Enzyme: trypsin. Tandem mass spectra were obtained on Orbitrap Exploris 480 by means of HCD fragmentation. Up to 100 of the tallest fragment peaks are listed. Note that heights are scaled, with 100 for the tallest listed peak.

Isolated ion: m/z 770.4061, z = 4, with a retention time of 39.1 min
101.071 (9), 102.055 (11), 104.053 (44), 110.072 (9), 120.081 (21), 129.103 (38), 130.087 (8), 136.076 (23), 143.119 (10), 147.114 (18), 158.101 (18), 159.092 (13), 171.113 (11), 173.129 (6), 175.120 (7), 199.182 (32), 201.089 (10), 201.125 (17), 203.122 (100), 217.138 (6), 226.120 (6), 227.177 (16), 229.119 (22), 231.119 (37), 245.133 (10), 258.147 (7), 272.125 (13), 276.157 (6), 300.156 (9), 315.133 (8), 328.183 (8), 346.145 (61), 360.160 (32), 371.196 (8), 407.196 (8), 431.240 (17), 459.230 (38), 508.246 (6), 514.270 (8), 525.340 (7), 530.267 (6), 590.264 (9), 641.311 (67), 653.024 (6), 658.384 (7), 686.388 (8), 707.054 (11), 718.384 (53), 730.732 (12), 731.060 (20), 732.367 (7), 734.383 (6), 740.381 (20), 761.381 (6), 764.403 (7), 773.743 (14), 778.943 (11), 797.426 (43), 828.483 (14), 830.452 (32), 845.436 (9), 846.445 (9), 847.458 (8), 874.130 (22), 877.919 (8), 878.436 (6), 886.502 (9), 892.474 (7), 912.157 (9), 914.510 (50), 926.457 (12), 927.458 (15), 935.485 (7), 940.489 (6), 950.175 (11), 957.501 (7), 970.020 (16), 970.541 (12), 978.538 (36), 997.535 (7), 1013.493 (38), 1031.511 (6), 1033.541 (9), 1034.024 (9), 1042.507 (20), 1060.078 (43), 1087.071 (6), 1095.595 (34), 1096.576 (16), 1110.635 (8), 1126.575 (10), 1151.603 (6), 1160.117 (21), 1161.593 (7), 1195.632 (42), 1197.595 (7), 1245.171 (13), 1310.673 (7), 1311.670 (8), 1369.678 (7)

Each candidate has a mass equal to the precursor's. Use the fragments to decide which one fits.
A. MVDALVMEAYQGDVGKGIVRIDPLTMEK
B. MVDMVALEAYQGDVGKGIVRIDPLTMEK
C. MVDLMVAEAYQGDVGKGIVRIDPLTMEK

C fits best.

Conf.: 99%
Identified fragments: 101.07 is imm(Q); 102.06 is imm(E); 104.05 is imm(M); 129.10 is y1-H2O; 130.09 is y1-NH3; 136.08 is imm(Y); 143.12 is internal VA-CO; 147.11 is y1; 171.11 is internal VA; 201.09 is internal AE; 201.13 is internal DL-CO; 203.12 is a2; 217.14 is internal LM-CO; 229.12 is internal DL; 231.12 is b2; 245.13 is internal LM; 258.15 is y2-H2O; 272.13 is internal AEA; 276.16 is y2; 300.16 is internal VAE; 346.15 is b3; 360.16 is internal DLM; 371.20 is internal VAEA; 407.20 is y3; 459.23 is b4; 508.25 is y4; 590.26 is b5; 686.39 is y12²⁺; 707.05 is y19³⁺; 718.38 is y6; 730.73 is y20³⁺; 773.74 is y21³⁺; 778.94 is y14²⁺; 797.43 is y22³⁺; 828.48 is y15²⁺; 830.45 is y23³⁺; 874.13 is y24³⁺; 914.51 is y17²⁺; 950.18 is y26³⁺; 970.02 is y18-NH3²⁺; 978.54 is y18²⁺; 1060.08 is y19²⁺; 1087.07 is y20-NH3²⁺; 1095.60 is y20²⁺; 1151.60 is y21-NH3²⁺; 1160.12 is y21²⁺; 1195.63 is y22²⁺; 1245.17 is y23²⁺; 1310.67 is y24²⁺